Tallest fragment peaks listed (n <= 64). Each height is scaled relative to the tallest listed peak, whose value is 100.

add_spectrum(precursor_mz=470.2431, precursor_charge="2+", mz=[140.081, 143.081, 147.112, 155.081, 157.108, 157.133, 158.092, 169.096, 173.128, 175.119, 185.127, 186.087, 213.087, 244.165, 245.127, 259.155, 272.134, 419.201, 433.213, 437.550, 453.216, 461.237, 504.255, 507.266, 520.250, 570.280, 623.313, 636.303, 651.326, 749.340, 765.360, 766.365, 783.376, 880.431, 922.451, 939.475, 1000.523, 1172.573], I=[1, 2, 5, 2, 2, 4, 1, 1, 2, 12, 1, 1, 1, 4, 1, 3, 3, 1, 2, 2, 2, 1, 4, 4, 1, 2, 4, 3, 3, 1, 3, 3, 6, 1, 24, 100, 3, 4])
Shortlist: {"RFEAFNR": "99%"}
Modified residues: none | Elemental formula: C42H62N14O11 | Error: -0.6 ppm | Matched intensity: 65% | Taxon: Caenorhabditis elegans | Stretches of unproven order: none
Ions assigned:
  157.108 y1-H2O
  158.092 y1-NH3
  175.119 y1
  272.134 y2-NH3
  419.201 y3-NH3
  433.213 b3
  461.237 p-H2O++
  504.255 b4
  507.266 y4
  636.303 y5
  651.326 b5
  765.360 b6
  783.376 y6
  939.475 p

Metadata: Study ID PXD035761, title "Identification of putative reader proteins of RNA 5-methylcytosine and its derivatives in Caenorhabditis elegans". The sample derives from Caenorhabditis elegans. Recorded for this sample: material: whole worm lysate, RNA bait pulldown; time: gravid adult; medium: NGM plates with E. coli HB101. The protein sample was treated with trypsin for digestion. Instrument | Q Exactive. Fragments with a clear isotope pattern were recalculated as singly charged ions.